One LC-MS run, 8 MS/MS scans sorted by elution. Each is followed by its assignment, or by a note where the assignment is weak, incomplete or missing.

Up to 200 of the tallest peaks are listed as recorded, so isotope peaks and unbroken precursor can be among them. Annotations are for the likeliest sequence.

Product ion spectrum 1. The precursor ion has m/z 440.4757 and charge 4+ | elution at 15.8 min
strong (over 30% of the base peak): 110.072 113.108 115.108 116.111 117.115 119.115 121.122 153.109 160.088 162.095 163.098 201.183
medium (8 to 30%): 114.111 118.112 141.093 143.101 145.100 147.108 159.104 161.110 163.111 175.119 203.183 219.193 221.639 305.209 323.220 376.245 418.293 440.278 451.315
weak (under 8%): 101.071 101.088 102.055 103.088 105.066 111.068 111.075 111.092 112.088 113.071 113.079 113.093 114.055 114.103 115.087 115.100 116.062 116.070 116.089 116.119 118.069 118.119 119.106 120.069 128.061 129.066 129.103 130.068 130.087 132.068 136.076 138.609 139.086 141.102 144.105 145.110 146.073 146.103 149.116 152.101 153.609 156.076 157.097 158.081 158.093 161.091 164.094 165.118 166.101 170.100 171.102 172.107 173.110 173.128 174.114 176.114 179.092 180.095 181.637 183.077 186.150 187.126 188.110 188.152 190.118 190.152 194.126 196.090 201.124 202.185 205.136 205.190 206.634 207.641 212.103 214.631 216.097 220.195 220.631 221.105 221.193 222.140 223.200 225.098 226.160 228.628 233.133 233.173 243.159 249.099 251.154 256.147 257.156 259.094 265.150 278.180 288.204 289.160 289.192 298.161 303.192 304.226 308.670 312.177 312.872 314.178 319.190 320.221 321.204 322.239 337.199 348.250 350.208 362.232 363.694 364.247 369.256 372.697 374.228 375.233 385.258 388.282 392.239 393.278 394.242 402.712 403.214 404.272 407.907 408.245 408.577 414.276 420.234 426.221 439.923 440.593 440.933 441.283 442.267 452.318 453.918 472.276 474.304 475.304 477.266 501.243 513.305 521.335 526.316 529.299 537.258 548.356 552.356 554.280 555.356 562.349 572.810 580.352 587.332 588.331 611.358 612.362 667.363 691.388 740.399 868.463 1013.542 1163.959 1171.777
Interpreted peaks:
- y1+, 175.119
- y2+, 288.204
- y3+, 375.233
- y4+, 474.304
- y5+, 611.358
- y6+, 740.399
- y7+, 868.463
- b1+, 392.239
- b2+, 529.299
- b2++, 265.150
- b3++, 308.670
- b4++, 372.697
- y1-NH3+, 158.093
- y7-NH3++, 426.221
- b2-H2O++, 256.147
- b4-H2O++, 363.694
- b6-H2O++, 501.243
- a1+, 364.247
- a3+, 588.331
- imm(Q), 101.071
- imm(E), 102.055
- imm(H), 110.072
- imm(R-NH3), 112.088
- cleaved tag, 305.209
- reporter ion, 113.108
- reporter ion, 114.103
- reporter ion, 114.111
- reporter ion, 115.108
- reporter ion, 116.111
- reporter ion, 116.119
- reporter ion, 117.115
- reporter ion, 118.112
- reporter ion, 118.119
- reporter ion, 119.106
- reporter ion, 119.115
- reporter ion, 121.122
- imm(H) 13C, 111.075
- y4+ 13C, 475.304
- y5+ 13C, 612.362
Match: (itraq8)-SHSQM(ox)QEHVSLR
Certainty: fairly high
PTMs: an iTRAQ 8-plex tag on the N-terminus and oxidation on M5; Theoretical neutral mass: 1757.8786 Da; Intensity explained: 44%; From protein: Collagen alpha-1(VI) chain (COL6A1, P12109); Residues whose order the peaks leave open: none

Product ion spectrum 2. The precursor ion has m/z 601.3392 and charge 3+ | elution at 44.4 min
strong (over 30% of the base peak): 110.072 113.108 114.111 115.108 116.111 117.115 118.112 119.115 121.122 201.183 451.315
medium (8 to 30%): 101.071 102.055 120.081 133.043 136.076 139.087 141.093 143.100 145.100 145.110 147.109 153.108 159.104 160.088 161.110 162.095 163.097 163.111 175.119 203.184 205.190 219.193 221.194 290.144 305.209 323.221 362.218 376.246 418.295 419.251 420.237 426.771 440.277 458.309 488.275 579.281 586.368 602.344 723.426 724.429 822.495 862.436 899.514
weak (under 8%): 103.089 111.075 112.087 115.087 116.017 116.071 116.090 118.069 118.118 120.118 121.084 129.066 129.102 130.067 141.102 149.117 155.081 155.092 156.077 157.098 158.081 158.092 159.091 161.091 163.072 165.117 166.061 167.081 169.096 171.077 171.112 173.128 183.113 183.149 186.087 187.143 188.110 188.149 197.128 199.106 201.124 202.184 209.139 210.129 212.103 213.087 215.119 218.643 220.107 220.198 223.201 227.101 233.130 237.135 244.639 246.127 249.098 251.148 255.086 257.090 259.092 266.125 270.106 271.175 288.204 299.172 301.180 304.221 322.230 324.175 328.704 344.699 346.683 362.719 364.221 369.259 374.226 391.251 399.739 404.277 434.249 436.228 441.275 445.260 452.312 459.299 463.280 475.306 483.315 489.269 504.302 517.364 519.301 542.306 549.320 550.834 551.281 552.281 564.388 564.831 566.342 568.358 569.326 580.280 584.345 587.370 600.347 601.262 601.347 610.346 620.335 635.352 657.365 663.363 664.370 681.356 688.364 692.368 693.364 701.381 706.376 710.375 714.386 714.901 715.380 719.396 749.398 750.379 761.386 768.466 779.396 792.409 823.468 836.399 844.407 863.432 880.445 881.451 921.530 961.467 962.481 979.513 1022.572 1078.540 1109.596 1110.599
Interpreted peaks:
- y1+, 175.119
- y2+, 288.204
- y4+, 458.309
- y5+, 586.368
- y6+, 723.426
- y6++, 362.218
- y7+, 822.495
- b1+, 419.251
- b2+, 579.281
- b3+, 692.368
- b4+, 779.396
- b5+, 880.445
- b6+, 979.513
- y1-NH3+, 158.092
- y2-NH3+, 271.175
- y4-NH3+, 441.275
- b4-H2O+, 761.386
- b5-H2O+, 862.436
- b6-NH3+, 962.481
- b9-H2O++, 663.363
- a2+, 551.281
- a3+, 664.370
- int QGL, 299.172
- int HQGL, 436.228
- imm(Q), 101.071
- imm(H), 110.072
- imm(R-NH3), 112.087
- imm(C(cam)), 133.043
- reporter ion, 113.108
- reporter ion, 114.111
- reporter ion, 115.108
- reporter ion, 116.111
- reporter ion, 117.115
- reporter ion, 118.112
- reporter ion, 118.118
- reporter ion, 119.115
- reporter ion, 120.118
- reporter ion, 121.122
- imm(H) 13C, 111.075
- y6++ 13C, 362.719
- a2+ 13C, 552.281
- b2+ 13C, 580.280
- y5+ 13C, 587.370
- y6+ 13C, 724.429
- b5-H2O+ 13C, 863.432
- b5+ 13C, 881.451
Match: (itraq8)-NC(cam)ISTVVHQGLIR via the M+1 peak
Certainty: high
PTMs: an iTRAQ 8-plex tag on the N-terminus and carbamidomethylation on C2; Theoretical neutral mass: 1799.9983 Da; Intensity explained: 48%; From protein: DNA-dependent protein kinase catalytic subunit (PRKDC, P78527); Residues whose order the peaks leave open: G10-L11

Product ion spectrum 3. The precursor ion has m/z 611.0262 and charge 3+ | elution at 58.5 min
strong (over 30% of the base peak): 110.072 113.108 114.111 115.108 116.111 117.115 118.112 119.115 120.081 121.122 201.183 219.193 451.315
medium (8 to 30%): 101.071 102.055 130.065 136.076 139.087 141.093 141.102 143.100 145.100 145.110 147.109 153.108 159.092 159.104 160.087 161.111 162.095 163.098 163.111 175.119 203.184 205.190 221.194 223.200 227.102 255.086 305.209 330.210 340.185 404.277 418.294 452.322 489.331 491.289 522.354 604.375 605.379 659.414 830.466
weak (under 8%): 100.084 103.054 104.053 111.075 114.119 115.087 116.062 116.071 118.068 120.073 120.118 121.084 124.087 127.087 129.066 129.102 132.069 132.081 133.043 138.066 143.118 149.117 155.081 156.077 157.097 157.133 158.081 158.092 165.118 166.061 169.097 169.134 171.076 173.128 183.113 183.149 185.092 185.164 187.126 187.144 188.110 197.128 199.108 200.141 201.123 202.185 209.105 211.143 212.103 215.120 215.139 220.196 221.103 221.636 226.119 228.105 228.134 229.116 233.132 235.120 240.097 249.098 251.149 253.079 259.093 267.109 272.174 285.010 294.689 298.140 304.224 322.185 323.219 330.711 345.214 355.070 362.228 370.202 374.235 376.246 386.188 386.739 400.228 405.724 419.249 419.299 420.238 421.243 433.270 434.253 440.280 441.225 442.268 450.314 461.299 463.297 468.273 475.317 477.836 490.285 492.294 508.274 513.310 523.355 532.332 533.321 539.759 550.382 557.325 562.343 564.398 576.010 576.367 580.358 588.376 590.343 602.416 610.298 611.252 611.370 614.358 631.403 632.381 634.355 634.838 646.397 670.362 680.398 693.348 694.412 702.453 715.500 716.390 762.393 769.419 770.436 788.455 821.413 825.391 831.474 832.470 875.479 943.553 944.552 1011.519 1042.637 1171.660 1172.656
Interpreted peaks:
- y1+, 451.315
- y2+, 522.354
- y3+, 659.414
- y3++, 330.210
- y4+, 788.455
- b1+, 491.289
- b2+, 604.375
- b4+, 830.466
- b5+, 943.553
- b7+, 1171.660
- y4-H2O+, 770.436
- a1+, 463.297
- int LPE, 340.185
- imm(E), 102.055
- imm(H), 110.072
- imm(W), 159.092
- reporter ion, 113.108
- reporter ion, 114.111
- reporter ion, 114.119
- reporter ion, 115.108
- reporter ion, 116.111
- reporter ion, 117.115
- reporter ion, 118.112
- reporter ion, 119.115
- reporter ion, 120.118
- reporter ion, 121.122
- imm(H) 13C, 111.075
- y3++ 13C, 330.711
- y1+ 13C, 452.322
- b1+ 13C, 492.294
- y2+ 13C, 523.355
- b2+ 13C, 605.379
- b4+ 13C, 831.474
- b5+ 13C, 944.552
- b7+ 13C, 1172.656
Match: (itraq8)-WLPELVEHAK(itraq8) via the M+1 peak
Certainty: high
PTMs: an iTRAQ 8-plex tag on the N-terminus and an iTRAQ 8-plex tag on K10; Theoretical neutral mass: 1829.0661 Da; Intensity explained: 49%; From protein: Methylmalonate-semialdehyde/malonate-semialdehyde dehydrogenase [acylating], mitochondrial (ALDH6A1, Q02252); Residues whose order the peaks leave open: P3-E4

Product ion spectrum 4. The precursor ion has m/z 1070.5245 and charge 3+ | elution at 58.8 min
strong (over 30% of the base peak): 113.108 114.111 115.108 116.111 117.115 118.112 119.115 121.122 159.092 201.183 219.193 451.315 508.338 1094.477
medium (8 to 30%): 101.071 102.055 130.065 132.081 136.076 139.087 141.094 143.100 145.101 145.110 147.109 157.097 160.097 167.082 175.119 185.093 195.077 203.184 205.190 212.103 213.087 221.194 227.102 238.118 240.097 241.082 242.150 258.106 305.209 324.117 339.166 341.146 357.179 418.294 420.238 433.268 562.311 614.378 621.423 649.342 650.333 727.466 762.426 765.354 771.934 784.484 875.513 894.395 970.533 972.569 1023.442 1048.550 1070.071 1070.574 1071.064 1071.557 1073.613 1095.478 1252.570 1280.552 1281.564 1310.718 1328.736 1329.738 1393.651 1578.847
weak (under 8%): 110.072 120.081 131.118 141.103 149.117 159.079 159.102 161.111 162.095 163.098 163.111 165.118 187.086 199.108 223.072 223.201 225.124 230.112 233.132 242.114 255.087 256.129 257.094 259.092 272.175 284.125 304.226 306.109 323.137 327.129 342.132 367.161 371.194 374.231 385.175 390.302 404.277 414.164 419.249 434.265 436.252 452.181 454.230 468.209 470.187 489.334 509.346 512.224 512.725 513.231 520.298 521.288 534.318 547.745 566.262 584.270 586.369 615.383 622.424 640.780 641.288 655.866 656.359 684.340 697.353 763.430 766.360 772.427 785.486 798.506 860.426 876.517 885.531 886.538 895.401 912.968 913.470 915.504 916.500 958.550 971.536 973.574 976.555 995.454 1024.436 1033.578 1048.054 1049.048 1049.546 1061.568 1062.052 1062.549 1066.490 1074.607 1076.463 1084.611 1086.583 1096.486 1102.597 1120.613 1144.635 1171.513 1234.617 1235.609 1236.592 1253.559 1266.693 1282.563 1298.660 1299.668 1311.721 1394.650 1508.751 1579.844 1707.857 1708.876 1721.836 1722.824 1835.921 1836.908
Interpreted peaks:
- y1+, 451.315
- y2+, 508.338
- y3+, 621.423
- y4+, 784.484
- y5+, 885.531
- y6+, 972.569
- y7+, 1073.613
- y8+, 1144.635
- y10+, 1328.736
- b1+, 420.238
- b2+, 521.288
- b3+, 650.333
- b4+, 765.354
- b5+, 894.395
- b6+, 1023.442
- b7+, 1094.477
- b8+, 1280.552
- b9+, 1393.651
- y5-H2O++, 434.265
- y10-H2O+, 1310.718
- y10-H2O++, 655.866
- y10-NH3++, 656.359
- b7-H2O+, 1076.463
- int PSA-H2O, 238.118
- int PSA, 256.129
- int PSAT, 357.179
- int IQE, 371.194
- imm(Q), 101.071
- imm(E), 102.055
- imm(Y), 136.076
- imm(W), 159.092
- reporter ion, 113.108
- reporter ion, 114.111
- reporter ion, 115.108
- reporter ion, 116.111
- reporter ion, 117.115
- reporter ion, 118.112
- reporter ion, 119.115
- reporter ion, 121.122
- imm(W) 13C, 160.097
- y2+ 13C, 509.346
- y3+ 13C, 622.424
- b4+ 13C, 766.360
- y4+ 13C, 785.486
- y5+ 13C, 886.538
- b5+ 13C, 895.401
- y6+ 13C, 973.574
- y7+ 13C, 1074.607
- b7+ 13C, 1095.478
- b7+ 13C2, 1096.486
- b8+ 13C, 1281.564
- b8+ 13C2, 1282.563
- y10-H2O+ 13C, 1311.721
- y10+ 13C, 1329.738
- b9+ 13C, 1394.650
Match: (itraq8)-DTEDEEAWIQETEPSATSTYLGK(itraq8) via the M+1 peak
Certainty: high
PTMs: an iTRAQ 8-plex tag on the N-terminus and an iTRAQ 8-plex tag on K23; Theoretical neutral mass: 3207.5557 Da; Intensity explained: 47%; From protein: Spectrin alpha chain, erythrocytic 1 (SPTA1, P02549); Residues whose order the peaks leave open: Q10-E13, P14-S15

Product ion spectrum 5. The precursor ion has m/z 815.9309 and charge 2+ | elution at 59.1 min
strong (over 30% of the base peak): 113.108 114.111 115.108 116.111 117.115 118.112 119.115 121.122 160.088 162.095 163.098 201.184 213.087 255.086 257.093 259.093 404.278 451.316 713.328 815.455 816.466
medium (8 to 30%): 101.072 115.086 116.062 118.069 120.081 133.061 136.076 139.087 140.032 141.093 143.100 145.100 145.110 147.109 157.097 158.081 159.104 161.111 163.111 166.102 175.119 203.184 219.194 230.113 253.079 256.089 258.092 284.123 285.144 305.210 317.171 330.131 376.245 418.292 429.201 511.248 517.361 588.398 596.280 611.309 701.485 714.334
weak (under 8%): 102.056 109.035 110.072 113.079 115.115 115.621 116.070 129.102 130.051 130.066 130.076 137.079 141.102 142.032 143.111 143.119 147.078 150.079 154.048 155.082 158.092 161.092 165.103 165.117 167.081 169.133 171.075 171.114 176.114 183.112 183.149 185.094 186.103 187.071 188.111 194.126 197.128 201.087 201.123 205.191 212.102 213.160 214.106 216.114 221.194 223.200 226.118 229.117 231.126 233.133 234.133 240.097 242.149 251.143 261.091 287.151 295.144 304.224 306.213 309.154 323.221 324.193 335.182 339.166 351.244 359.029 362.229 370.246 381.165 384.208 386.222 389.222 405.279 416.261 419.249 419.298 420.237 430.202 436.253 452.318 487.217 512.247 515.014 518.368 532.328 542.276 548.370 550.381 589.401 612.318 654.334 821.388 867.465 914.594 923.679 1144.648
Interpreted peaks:
- y1+, 133.061
- y5+, 487.217
- b1+, 404.278
- b2+, 517.361
- b3+, 588.398
- b4+, 701.485
- b6+, 914.594
- b8+, 1144.648
- y2-NH3+, 187.071
- cleaved tag, 305.210
- reporter ion, 113.108
- reporter ion, 114.111
- reporter ion, 115.108
- reporter ion, 115.115
- reporter ion, 116.111
- reporter ion, 117.115
- reporter ion, 118.112
- reporter ion, 119.115
- reporter ion, 121.122
- cleaved tag 13C, 306.213
- b1+ 13C, 405.279
- b2+ 13C, 518.368
- b3+ 13C, 589.401
Match: (itraq8)-VIAINVDDPDAAN
Certainty: low

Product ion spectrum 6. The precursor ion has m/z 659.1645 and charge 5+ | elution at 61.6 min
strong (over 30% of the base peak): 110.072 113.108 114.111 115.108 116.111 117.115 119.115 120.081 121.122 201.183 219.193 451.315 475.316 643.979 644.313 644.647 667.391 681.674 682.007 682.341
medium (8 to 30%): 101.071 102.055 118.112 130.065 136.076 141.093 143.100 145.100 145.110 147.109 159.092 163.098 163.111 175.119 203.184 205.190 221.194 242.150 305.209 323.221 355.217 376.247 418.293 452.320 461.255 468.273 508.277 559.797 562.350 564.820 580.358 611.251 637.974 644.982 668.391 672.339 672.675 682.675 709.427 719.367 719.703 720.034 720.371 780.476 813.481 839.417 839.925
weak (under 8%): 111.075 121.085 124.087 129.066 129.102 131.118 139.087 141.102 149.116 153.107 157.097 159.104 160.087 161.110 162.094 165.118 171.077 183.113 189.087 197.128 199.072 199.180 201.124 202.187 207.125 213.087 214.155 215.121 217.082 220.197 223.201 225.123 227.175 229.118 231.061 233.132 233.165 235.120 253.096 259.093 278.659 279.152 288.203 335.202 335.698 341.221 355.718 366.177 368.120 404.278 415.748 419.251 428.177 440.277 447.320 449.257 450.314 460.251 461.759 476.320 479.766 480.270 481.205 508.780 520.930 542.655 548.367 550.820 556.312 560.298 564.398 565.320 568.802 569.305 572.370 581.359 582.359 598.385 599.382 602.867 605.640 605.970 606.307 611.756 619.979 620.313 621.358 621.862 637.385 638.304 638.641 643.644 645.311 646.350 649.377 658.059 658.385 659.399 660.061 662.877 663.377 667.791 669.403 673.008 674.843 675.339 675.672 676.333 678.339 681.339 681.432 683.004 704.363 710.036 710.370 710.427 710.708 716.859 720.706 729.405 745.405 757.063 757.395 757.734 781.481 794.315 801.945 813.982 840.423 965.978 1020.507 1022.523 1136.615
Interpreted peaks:
- y1+, 451.315
- y2+, 580.358
- y3+, 667.391
- y4+, 780.476
- b1+, 376.247
- b2+, 475.316
- b3+, 572.370
- b4+, 709.427
- b4++, 355.217
- b6++, 461.255
- b8++, 568.802
- b10++, 674.843
- b13++, 839.417
- b14+++, 605.640
- b15+++, 643.979
- b16+++, 681.674
- b17+++, 719.367
- b18+++, 757.063
- y2-H2O+, 562.350
- y3-H2O+, 649.377
- b8-H2O++, 559.797
- b11-NH3++, 716.859
- a2+, 447.320
- a4+, 681.432
- int LS-H2O, 183.113
- int DT-CO, 189.087
- int VP, 197.128
- int DT-H2O, 199.072
- int LL-CO, 199.180
- int LS, 201.124
- int PH-CO, 207.125
- int PD, 213.087
- int LQ-CO, 214.155
- int DT, 217.082
- int LL, 227.175
- int ID, 229.118
- int PH, 235.120
- int LQ, 242.150
- int IDH, 366.177
- int DHD, 368.120
- int PDSQ, 428.177
- int IDHD, 481.205
- imm(Q), 101.071
- imm(E), 102.055
- imm(H), 110.072
- cleaved tag, 305.209
- reporter ion, 113.108
- reporter ion, 114.111
- reporter ion, 115.108
- reporter ion, 116.111
- reporter ion, 117.115
- reporter ion, 118.112
- reporter ion, 119.115
- reporter ion, 121.122
- imm(H) 13C, 111.075
- b4++ 13C, 355.718
- y1+ 13C, 452.320
- b6++ 13C, 461.759
- b2+ 13C, 476.320
- b8-H2O++ 13C, 560.298
- b8++ 13C, 569.305
- y2+ 13C, 581.359
- y2+ 13C2, 582.359
- b14+++ 13C, 605.970
- b14+++ 13C2, 606.307
- b15+++ 13C, 644.313
- b15+++ 13C2, 644.647
- b15+++ 13C3, 644.982
- y3+ 13C, 668.391
- b10++ 13C, 675.339
- b16+++ 13C, 682.007
- b16+++ 13C2, 682.341
- b16+++ 13C3, 682.675
- b4+ 13C, 710.427
- b17+++ 13C, 719.703
- b17+++ 13C2, 720.034
- b17+++ 13C3, 720.371
- b18+++ 13C, 757.395
- b18+++ 13C2, 757.734
- y4+ 13C, 781.481
- b13++ 13C, 839.925
- b13++ 13C2, 840.423
Match: (itraq8)-AVPHPDSQPDTIDHDLLLLQLSEK(itraq8) via the M+2 peak
Certainty: high
PTMs: an iTRAQ 8-plex tag on the N-terminus and an iTRAQ 8-plex tag on K24; Theoretical neutral mass: 3288.7815 Da; Intensity explained: 65%; From protein: Complement factor D (CFD, P00746); Residues whose order the peaks leave open: P5-D6, S7-Q8, P9-D10, T11-D13, L19-Q20

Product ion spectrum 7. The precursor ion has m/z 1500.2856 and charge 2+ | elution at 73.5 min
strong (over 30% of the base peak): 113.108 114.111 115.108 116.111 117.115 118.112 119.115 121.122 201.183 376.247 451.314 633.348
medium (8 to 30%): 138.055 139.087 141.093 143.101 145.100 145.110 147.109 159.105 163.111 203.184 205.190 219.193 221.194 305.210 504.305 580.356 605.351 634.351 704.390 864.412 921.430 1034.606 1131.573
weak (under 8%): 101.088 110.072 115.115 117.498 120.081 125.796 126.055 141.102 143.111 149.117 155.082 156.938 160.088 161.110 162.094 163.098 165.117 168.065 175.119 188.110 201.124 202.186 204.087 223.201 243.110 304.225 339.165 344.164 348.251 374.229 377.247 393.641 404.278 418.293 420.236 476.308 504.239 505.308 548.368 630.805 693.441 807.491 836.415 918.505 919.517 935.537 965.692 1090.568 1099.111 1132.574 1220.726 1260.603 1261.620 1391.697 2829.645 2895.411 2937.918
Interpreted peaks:
- y1+, 451.314
- y2+, 580.356
- y3+, 693.441
- y4+, 807.491
- y5+, 935.537
- y6+, 1034.606
- b1+, 376.247
- b2+, 504.305
- b3+, 633.348
- b4+, 704.390
- b5+, 864.412
- b6+, 921.430
- b8+, 1131.573
- b9+, 1260.603
- y5-NH3+, 918.505
- a1+, 348.251
- a2+, 476.308
- a3+, 605.351
- a5+, 836.415
- cleaved tag, 305.210
- reporter ion, 113.108
- reporter ion, 114.111
- reporter ion, 115.108
- reporter ion, 115.115
- reporter ion, 116.111
- reporter ion, 117.115
- reporter ion, 118.112
- reporter ion, 119.115
- reporter ion, 121.122
- b1+ 13C, 377.247
- b2+ 13C, 505.308
- b3+ 13C, 634.351
- b8+ 13C, 1132.574
Match: (itraq8)-AQEAC(cam)GPLEMDSALSVVQNLEK(itraq8) via the M+2 peak
Certainty: high
PTMs: an iTRAQ 8-plex tag on the N-terminus, carbamidomethylation on C5 and an iTRAQ 8-plex tag on K22; Theoretical neutral mass: 2996.5408 Da; Intensity explained: 68%; From protein: Talin-1 (TLN1, Q9Y490); Residues whose order the peaks leave open: P7-L8, M10-V16

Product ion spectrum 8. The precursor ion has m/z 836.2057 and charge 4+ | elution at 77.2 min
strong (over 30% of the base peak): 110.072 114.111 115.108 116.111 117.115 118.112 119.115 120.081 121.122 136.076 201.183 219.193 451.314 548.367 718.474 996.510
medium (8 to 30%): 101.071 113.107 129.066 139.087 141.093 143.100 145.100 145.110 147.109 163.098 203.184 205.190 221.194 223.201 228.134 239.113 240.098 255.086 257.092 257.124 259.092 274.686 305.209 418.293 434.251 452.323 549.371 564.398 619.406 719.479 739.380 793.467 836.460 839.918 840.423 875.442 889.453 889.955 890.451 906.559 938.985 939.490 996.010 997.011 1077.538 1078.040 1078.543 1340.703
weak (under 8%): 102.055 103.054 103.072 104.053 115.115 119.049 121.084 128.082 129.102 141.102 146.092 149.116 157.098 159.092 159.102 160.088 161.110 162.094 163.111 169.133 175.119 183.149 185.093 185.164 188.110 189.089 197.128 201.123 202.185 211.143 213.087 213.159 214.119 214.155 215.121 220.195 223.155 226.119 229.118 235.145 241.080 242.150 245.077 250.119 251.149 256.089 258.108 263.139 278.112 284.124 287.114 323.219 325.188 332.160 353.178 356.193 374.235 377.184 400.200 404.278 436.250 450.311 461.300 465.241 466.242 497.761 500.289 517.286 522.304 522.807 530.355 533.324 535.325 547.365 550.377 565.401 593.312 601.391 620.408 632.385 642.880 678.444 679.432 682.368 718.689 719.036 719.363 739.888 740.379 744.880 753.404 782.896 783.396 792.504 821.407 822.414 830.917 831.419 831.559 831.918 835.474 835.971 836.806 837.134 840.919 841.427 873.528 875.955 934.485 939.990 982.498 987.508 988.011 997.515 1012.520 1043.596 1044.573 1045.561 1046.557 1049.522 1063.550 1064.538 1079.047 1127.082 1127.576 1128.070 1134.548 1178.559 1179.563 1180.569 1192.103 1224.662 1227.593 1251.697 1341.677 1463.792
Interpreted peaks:
- y1+, 451.314
- y2+, 548.367
- y2++, 274.686
- y3+, 619.406
- y4+, 718.474
- y5+, 831.559
- b1+, 434.251
- b3+, 682.368
- b4+, 753.404
- b7+, 1012.520
- b10+, 1340.703
- b11++, 739.380
- b12++, 782.896
- b13++, 839.918
- b14++, 889.453
- b15++, 938.985
- b16++, 996.010
- b17++, 1077.538
- b18++, 1127.082
- y2-H2O+, 530.355
- y3-H2O+, 601.391
- b2-H2O+, 517.286
- b13-H2O++, 830.917
- int IV-CO, 185.164
- int IV, 213.159
- int NV, 214.119
- int QL-CO, 214.155
- int LH-CO, 223.155
- int VQ, 228.134
- int YV-CO, 235.145
- int QL, 242.150
- int NY-CO, 250.119
- int LH, 251.149
- int QQ, 257.124
- int YV, 263.139
- int NY, 278.112
- int VQQ, 356.193
- int VNY, 377.184
- int SQLH, 466.242
- imm(Q), 101.071
- imm(E), 102.055
- imm(H), 110.072
- imm(Y), 136.076
- cleaved tag, 305.209
- reporter ion, 113.107
- reporter ion, 114.111
- reporter ion, 115.108
- reporter ion, 115.115
- reporter ion, 116.111
- reporter ion, 117.115
- reporter ion, 118.112
- reporter ion, 119.115
- reporter ion, 121.122
- y2+ 13C, 549.371
- y2+ 13C2, 550.377
- y3+ 13C, 620.408
- b11++ 13C, 739.888
- b12++ 13C, 783.396
- b13-H2O++ 13C, 831.419
- b13-H2O++ 13C2, 831.918
- b13++ 13C, 840.423
- b13++ 13C2, 840.919
- b13++ 13C3, 841.427
- b14++ 13C, 889.955
- b14++ 13C2, 890.451
- b15++ 13C, 939.490
- b15++ 13C2, 939.990
- b16++ 13C, 996.510
- b16++ 13C2, 997.011
- b16++ 13C3, 997.515
- b17++ 13C, 1078.040
- b17++ 13C2, 1078.543
- b17++ 13C3, 1079.047
- b18++ 13C, 1127.576
- b18++ 13C2, 1128.070
Match: (itraq8)-ETFASTASQLHSNVVNYVQQIVAPK(itraq8) via the M+2 peak
Certainty: medium
Next best: (itraq8)-ETFASTASQLHSNVVNYVQ(deam)QIVAPK(itraq8) via the M+1 peak, very low; (itraq8)-ETFASTASQLHSNVVNYVQQ(deam)IVAPK(itraq8) via the M+1 peak, very low
From protein: Aminopeptidase B (RNPEP, Q9H4A4)

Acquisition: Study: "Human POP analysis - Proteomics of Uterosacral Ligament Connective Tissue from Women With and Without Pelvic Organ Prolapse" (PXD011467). The biological material was derived from Homo sapiens. Conditions of this sample: material: uterosacral ligament connective tissue. For digestion, trypsin was used. Tandem mass spectra were obtained on Q Exactive.